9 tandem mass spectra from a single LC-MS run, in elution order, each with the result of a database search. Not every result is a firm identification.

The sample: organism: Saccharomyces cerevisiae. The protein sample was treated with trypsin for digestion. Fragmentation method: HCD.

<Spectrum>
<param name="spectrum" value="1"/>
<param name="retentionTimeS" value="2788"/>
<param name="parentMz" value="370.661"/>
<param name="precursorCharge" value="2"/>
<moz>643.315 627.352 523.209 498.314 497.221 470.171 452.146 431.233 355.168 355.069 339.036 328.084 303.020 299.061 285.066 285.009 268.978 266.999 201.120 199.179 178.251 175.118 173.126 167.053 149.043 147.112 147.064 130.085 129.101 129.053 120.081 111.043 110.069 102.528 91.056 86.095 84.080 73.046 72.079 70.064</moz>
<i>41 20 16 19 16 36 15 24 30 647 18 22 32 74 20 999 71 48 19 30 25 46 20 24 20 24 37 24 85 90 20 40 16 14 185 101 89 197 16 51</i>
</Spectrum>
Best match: unassigned

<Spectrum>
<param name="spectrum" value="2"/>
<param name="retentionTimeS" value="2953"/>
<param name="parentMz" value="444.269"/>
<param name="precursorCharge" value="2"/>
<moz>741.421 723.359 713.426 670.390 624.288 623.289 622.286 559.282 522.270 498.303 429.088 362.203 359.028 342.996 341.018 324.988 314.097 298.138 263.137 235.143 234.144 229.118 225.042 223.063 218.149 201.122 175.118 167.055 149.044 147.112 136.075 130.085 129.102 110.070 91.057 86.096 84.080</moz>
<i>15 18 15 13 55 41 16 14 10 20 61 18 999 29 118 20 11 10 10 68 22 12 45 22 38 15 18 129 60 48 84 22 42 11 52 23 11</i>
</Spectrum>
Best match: RLLDATAK
Confidence: 55%
Fragment assignments:
immonium K-NH3: 84.080
immonium L/I: 86.096
y1-H2O: 129.102
y1-NH3: 130.085
y1: 147.112
y2-NH3: 201.122
y2: 218.149
b4: 498.303
b6: 670.390
y7-H2O: 713.426
b7: 741.421

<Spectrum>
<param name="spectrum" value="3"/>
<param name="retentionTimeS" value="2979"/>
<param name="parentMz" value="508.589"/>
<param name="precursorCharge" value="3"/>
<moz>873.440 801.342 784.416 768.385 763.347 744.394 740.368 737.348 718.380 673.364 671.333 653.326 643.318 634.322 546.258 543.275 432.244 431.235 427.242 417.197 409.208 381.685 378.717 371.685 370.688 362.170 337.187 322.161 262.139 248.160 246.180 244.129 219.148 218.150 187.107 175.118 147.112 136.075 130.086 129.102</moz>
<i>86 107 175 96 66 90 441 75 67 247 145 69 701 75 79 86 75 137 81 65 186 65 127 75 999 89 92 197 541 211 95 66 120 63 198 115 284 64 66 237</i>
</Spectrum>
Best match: QQSLGHEAPTNVSR
Confidence: 70%
Fragment assignments:
y1: 175.118
y6 2+: 337.187
b7-H2O 2+: 381.685
b8-H2O 2+: 417.197
y12 2+: 634.322
y6: 673.364
y7: 744.394
b7-NH3: 763.347
y8: 873.440

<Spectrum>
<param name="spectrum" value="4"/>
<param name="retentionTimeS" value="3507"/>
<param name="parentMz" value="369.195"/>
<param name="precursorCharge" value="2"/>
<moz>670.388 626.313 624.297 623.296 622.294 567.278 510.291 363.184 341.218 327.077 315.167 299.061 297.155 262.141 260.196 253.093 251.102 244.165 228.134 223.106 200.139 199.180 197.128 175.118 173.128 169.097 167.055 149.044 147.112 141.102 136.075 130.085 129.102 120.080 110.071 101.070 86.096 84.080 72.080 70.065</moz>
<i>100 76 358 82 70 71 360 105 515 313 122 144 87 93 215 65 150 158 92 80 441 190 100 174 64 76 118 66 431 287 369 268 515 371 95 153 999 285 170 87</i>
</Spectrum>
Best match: LGGFTDK
Confidence: 90%
Fragment assignments:
immonium K-NH3: 84.080
immonium L/I: 86.096
immonium F: 120.080
y1-H2O: 129.102
y1-NH3: 130.085
y1: 147.112
a3: 200.139
b3: 228.134
y2: 262.141
y3: 363.184
y5: 567.278
y6: 624.297

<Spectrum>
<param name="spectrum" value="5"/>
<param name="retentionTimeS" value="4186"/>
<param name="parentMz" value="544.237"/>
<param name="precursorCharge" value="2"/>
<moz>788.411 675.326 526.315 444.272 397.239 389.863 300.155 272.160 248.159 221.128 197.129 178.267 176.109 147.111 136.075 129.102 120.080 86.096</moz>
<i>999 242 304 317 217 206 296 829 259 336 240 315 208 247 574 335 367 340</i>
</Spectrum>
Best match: no peptide assigned

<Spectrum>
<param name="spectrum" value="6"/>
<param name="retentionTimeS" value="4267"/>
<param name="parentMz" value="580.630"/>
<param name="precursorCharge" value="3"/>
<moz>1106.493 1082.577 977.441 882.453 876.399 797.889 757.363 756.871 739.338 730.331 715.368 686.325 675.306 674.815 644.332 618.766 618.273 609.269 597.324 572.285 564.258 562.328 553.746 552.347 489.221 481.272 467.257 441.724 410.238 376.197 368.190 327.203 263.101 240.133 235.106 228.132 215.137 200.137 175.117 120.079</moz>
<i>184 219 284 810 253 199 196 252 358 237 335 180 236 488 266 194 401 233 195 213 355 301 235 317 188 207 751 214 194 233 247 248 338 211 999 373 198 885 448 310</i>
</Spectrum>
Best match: NLSSQQSLPVHIC[+71.0371]DK
Confidence: 60%
Fragment assignments:
a2: 200.137
b2: 228.132
y7 2+: 441.724
b12-NH3 2+: 644.332
y5: 686.325
y13 2+: 756.871
y7: 882.453
y9: 1082.577

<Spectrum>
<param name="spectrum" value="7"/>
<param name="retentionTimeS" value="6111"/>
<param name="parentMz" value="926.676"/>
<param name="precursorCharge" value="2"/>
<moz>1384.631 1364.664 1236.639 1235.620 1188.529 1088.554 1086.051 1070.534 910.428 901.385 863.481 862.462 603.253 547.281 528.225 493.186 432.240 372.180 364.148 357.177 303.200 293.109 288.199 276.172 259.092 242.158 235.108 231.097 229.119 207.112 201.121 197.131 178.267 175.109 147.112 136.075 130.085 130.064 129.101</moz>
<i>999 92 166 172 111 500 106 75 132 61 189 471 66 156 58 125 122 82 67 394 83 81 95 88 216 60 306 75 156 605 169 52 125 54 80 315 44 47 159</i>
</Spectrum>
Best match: unidentified

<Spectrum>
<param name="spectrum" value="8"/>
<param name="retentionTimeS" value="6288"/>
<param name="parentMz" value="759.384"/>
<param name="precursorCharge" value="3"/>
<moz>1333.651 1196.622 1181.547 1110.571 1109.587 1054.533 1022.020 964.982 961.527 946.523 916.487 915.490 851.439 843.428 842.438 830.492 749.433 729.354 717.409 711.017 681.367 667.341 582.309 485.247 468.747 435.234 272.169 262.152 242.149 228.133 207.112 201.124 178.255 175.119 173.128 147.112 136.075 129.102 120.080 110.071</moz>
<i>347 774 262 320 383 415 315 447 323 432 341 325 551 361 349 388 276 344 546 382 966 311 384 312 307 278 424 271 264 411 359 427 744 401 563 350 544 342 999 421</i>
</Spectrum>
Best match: FSIDMHLVHSYSDELLTLR
Confidence: 90%
Fragment assignments:
immonium H: 110.071
immonium F: 120.080
immonium Y: 136.075
y1: 175.119
a2: 207.112
y11 2+: 667.341
y8: 946.523
y16 2+: 964.982
y9: 1109.587
y10: 1196.622

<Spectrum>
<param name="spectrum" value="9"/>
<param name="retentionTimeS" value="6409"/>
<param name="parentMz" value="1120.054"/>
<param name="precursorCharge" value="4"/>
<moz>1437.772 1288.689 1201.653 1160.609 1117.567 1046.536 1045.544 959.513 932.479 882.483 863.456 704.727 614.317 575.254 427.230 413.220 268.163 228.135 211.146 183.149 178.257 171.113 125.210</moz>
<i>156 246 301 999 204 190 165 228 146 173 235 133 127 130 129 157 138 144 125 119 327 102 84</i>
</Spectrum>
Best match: unassigned